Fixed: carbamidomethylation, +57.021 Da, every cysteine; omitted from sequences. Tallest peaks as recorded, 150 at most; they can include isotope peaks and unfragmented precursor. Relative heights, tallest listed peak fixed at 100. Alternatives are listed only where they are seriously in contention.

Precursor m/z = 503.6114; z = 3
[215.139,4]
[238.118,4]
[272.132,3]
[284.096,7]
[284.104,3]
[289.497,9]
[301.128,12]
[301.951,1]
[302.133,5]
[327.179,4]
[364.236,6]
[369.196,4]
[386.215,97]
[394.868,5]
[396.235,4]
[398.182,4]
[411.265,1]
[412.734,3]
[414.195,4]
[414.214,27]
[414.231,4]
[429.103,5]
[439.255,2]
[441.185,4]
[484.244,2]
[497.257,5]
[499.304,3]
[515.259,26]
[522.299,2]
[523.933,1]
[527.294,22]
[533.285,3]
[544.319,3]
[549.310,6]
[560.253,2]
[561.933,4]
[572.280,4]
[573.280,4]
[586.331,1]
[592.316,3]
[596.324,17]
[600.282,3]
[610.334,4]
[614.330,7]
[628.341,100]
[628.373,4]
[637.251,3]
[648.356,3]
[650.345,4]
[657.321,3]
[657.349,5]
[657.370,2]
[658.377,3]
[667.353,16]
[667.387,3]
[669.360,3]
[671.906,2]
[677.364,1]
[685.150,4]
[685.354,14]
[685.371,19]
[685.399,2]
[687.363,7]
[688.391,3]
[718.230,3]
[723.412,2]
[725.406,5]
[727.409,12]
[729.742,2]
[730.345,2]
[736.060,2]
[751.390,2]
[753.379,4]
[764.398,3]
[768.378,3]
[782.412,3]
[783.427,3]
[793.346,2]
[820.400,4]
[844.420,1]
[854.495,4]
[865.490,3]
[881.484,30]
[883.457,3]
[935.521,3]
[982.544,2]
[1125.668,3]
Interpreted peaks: 386.215 -> y4, 515.259 -> y5 +E, 628.341 -> y6 +I, 727.409 -> y7 +V, 412.734 -> y8^2 +P, 982.544 -> y10 +SA, 301.128 -> b2 +YH, 414.214 -> b3 +L, 527.294 -> b4 +I, 614.330 -> b5 +S, 685.371 -> b6 +A, 782.412 -> b7 +P, 881.484 -> b8 +V, 272.132 -> y3-17, 610.334 -> y6-18, 439.255 -> y9-18^2, 596.324 -> b5-18, 667.353 -> b6-18, 764.398 -> b7-18, 499.304 -> a4, 586.331 -> a5, 657.370 -> a6, 364.236 -> int HLI, 302.133 -> b2 iso1
Candidates, best first:
1. YHLISAPVIEPGGR [confident]
Theoretical neutral mass: 1507.8147 Da
Precursor error: -1.5 ppm
Intensity explained: 65%
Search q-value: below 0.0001
Species: Caulobacter vibrioides
Neutral mass: 1507.812 Da
Residues the ladder does not order: Y1-H2, P11-R14

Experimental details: Species sampled: Caulobacter vibrioides NA1000. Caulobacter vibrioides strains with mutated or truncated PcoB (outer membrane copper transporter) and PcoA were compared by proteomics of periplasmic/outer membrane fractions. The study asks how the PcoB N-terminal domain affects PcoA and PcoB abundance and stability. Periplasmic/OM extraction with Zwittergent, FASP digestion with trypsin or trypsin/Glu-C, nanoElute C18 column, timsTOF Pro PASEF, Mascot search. Digestion enzyme: trypsin. Recorded on timsTOF Pro.